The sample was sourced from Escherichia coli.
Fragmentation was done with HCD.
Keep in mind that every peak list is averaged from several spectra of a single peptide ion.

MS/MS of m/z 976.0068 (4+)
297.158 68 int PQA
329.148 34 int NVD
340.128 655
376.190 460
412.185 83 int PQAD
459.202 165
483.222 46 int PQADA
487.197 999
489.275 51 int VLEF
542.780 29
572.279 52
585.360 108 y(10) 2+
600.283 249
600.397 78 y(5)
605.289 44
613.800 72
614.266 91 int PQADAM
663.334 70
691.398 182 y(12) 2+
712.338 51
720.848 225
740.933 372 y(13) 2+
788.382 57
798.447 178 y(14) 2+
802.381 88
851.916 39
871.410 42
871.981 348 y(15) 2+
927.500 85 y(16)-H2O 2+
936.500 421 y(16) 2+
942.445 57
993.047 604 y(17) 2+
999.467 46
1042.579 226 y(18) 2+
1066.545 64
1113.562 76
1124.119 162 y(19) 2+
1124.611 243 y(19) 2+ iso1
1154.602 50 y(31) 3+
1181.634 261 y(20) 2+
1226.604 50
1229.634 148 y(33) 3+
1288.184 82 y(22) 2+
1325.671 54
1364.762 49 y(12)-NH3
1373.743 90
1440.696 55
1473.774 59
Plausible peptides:
1. TIPQADAMKEAGINVDYVLEFDVPDELIVDRIVGR (probable, 90%)
Modifications: none | Elemental formula: C173H278N44O56S | Monoisotopic mass: 3899.9979 Da | Bonds covered: 14 of 34 | Source protein: Adenylate kinase (adk, P69441) | Location: 89-123